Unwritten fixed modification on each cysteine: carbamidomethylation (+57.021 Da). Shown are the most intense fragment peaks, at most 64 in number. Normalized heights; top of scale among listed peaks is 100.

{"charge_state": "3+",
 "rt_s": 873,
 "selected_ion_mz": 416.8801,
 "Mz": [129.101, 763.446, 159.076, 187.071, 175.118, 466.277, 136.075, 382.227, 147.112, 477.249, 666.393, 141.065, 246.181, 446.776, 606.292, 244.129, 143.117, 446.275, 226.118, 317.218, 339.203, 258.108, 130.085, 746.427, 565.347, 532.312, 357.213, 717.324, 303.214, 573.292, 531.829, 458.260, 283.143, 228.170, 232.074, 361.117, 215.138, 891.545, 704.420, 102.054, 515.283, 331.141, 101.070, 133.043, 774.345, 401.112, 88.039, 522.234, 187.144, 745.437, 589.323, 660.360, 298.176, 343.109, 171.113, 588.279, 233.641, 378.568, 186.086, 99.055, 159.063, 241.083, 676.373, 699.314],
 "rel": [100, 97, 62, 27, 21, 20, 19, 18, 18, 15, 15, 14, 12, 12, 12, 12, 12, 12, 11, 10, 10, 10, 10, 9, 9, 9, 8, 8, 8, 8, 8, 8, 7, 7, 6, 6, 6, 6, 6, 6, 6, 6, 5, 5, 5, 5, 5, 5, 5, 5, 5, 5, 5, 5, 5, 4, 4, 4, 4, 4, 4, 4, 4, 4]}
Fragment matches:
147.112: y1
246.181: y2
317.218: y3
477.249: y4
606.292: y5
244.129: b2
357.213: b3
458.260: b4
515.283: b5
129.101: y1-H2O
130.085: y1-NH3
228.170: y2-H2O
588.279: y5-H2O
717.324: y6-NH3
774.345: y7-NH3
226.118: b2-H2O
339.203: b3-H2O
88.039: a1
101.070: immonium Q
102.054: immonium E
133.043: immonium C(cam)
Putative peptide: DKITGQECAVK, probability 99%
Modifications: only the fixed ones
Calculated mass: 1247.6180 Da
Precursor mass error: +0.4 ppm
Intensity explained: 35%
Bond coverage: 9 of 10
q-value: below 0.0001
Protein's organism: Toxoplasma gondii
Precursor neutral mass: 1247.618 Da
Likely interfering peptide: DAAVKPTVYKR, charge 3, m/z 416.58; its peaks: y1 175.118, b2 187.071, b3 258.108, y2 303.214, y3 466.277, y4 565.347, y5 666.393, y6 763.446, y7 891.545

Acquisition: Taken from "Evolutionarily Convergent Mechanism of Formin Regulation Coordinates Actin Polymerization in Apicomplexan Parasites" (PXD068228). Source species: Toxoplasma gondii ME49. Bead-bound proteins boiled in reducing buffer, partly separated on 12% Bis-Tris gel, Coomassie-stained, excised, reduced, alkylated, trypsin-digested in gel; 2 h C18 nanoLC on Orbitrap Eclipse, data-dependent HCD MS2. Experimental condition: strain: ME49; extract: in-gel tryptic digest. Protease used: trypsin. Instrument of acquisition: Orbitrap Eclipse.